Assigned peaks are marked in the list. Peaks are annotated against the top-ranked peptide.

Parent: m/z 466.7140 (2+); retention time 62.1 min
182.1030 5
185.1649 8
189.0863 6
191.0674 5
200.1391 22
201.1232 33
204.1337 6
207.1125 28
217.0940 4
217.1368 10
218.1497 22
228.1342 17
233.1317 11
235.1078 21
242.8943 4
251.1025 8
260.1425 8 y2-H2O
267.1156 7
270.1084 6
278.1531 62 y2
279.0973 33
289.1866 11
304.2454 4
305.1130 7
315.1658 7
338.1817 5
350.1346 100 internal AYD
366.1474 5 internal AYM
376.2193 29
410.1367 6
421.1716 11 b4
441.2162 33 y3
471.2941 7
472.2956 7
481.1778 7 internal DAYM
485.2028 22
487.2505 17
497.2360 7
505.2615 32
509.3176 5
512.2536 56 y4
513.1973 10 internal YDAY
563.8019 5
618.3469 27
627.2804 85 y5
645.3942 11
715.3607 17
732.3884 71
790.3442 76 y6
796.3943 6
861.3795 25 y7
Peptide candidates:
  AAYDAYMK (almost certain)
Modified residues: none | Error: +2.7 ppm | Matched intensity: 46% | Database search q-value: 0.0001 | Protein's organism: Chlorobaculum tepidum | Observed mass: 931.413 Da | Order not fixed by the main ion series: M7-K8
Probably co-isolated: SLNIESAAK (2+, m/z 466.76): b2 = 201.1232, y2 = 218.1497, y3 = 289.1866, b3 = 315.1658, y4 = 376.2193, y5 = 505.2615, y6 = 618.3469, b7 = 715.3607, y7 = 732.3884

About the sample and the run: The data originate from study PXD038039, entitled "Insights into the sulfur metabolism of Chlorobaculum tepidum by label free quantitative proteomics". Taxonomy: Chlorobaculum tepidum TLS. Sample conditions: material: whole cell lysate; time: 20 hours post incubation. Proteolysis: trypsin. Method used for fragmentation: HCD.